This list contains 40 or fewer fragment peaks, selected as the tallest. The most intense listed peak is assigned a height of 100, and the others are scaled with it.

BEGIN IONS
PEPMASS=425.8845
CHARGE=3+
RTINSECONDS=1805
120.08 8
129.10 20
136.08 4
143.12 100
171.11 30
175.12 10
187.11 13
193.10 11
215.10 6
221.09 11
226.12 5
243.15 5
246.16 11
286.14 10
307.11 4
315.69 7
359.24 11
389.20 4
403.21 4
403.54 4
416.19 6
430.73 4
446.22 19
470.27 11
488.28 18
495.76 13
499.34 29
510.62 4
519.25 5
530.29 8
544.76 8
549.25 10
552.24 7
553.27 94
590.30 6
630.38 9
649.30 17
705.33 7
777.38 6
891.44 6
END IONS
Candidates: {"GLDVN[+0.9840]KC[+57.0215]EIAR": "99%"}
Modifications: deamidation on N5 and carbamidomethylation on C7
Monoisotopic mass: 1274.6289 Da
Precursor error: +2.2 ppm
Matched intensity: 64%
Backbone bonds with an ion: 7 of 10
From protein: Coronin-1C (CORO1C, Q9ULV4)
Neutral mass: 1274.632 Da
Order not fixed by the main ion series: G1-L2, N5-C7
Marked peaks: y1 at 175.12, y2 at 246.16, y3 at 359.24, y4 at 488.28, y7 at 891.44, y7++ at 446.22, y8++ at 495.76, y9++ at 553.27, b2 at 171.11, b3 at 286.14, y4-H2O at 470.27, y9-NH3++ at 544.76, a2 at 143.12, internal DV-CO at 187.11, internal DV at 215.10

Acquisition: Species of origin: Homo sapiens. The protein sample was treated with trypsin for digestion. Ion dissociation was performed by HCD.